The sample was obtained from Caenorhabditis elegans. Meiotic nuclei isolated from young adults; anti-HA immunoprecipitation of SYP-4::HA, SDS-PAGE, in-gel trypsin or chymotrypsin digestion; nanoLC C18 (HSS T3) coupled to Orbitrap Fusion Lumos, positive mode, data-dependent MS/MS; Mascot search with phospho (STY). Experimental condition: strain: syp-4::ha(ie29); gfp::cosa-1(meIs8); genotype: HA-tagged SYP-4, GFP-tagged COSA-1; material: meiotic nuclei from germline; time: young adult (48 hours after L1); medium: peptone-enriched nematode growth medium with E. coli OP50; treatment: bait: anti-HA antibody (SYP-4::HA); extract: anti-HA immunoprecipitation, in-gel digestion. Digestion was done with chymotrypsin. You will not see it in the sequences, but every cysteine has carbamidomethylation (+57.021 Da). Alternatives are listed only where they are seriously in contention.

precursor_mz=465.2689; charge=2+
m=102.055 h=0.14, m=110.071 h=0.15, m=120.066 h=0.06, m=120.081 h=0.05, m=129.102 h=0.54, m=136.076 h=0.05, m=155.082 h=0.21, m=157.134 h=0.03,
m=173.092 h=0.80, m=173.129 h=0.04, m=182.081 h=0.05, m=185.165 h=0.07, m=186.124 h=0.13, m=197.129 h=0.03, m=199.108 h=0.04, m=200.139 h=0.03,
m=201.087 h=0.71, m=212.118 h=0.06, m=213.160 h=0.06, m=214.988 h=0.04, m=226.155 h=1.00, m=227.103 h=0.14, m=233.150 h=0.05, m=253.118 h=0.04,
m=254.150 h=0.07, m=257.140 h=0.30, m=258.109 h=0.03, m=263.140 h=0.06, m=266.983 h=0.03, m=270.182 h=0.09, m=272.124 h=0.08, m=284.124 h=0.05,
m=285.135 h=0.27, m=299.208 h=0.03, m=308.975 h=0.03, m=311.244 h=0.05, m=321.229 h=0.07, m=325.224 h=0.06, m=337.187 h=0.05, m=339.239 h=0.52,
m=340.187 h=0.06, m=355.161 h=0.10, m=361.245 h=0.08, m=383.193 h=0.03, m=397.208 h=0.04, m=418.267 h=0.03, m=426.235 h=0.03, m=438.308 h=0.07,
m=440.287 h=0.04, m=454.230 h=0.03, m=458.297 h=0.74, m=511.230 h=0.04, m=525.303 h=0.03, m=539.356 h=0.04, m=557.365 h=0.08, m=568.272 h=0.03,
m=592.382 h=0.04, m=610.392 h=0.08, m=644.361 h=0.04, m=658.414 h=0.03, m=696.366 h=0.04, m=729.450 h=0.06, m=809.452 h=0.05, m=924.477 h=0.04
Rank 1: AEATVPKIT
P(correct): 99%
Modified residues: none
Formula: C41H72N10O14
Precursor error: +0.3 ppm
Explained intensity: 46%
Cleavages seen: 7 of 8
Taxon: Caenorhabditis elegans
Cleavage: one end was not made by the enzyme
Fragment assignments:
m=102.055 h=0.14 (y1-H2O), m=110.071 h=0.15 (n/a), m=120.066 h=0.06 (y1), m=120.081 h=0.05 (n/a), m=129.102 h=0.54 (n/a), m=136.076 h=0.05 (n/a), m=155.082 h=0.21 (n/a), m=157.134 h=0.03 (n/a),
m=173.092 h=0.80 (a2), m=173.129 h=0.04 (n/a), m=182.081 h=0.05 (n/a), m=185.165 h=0.07 (n/a), m=186.124 h=0.13 (n/a), m=197.129 h=0.03 (n/a), m=199.108 h=0.04 (n/a), m=200.139 h=0.03 (n/a),
m=201.087 h=0.71 (b2), m=212.118 h=0.06 (n/a), m=213.160 h=0.06 (n/a), m=214.988 h=0.04 (n/a), m=226.155 h=1.00 (n/a), m=227.103 h=0.14 (n/a), m=233.150 h=0.05 (y2), m=253.118 h=0.04 (n/a),
m=254.150 h=0.07 (n/a), m=257.140 h=0.30 (n/a), m=258.109 h=0.03 (n/a), m=263.140 h=0.06 (n/a), m=266.983 h=0.03 (n/a), m=270.182 h=0.09 (y5-H2O^2), m=272.124 h=0.08 (b3), m=284.124 h=0.05 (n/a),
m=285.135 h=0.27 (n/a), m=299.208 h=0.03 (n/a), m=308.975 h=0.03 (n/a), m=311.244 h=0.05 (n/a), m=321.229 h=0.07 (n/a), m=325.224 h=0.06 (int. VPK), m=337.187 h=0.05 (n/a), m=339.239 h=0.52 (int. PKI),
m=340.187 h=0.06 (n/a), m=355.161 h=0.10 (b4-H2O), m=361.245 h=0.08 (y3), m=383.193 h=0.03 (n/a), m=397.208 h=0.04 (n/a), m=418.267 h=0.03 (n/a), m=426.235 h=0.03 (n/a), m=438.308 h=0.07 (int. VPKI),
m=440.287 h=0.04 (y4-H2O), m=454.230 h=0.03 (b5-H2O), m=458.297 h=0.74 (y4), m=511.230 h=0.04 (n/a), m=525.303 h=0.03 (n/a), m=539.356 h=0.04 (y5-H2O), m=557.365 h=0.08 (y5), m=568.272 h=0.03 (n/a),
m=592.382 h=0.04 (n/a), m=610.392 h=0.08 (n/a), m=644.361 h=0.04 (n/a), m=658.414 h=0.03 (y6), m=696.366 h=0.04 (n/a), m=729.450 h=0.06 (y7), m=809.452 h=0.05 (n/a), m=924.477 h=0.04 (n/a)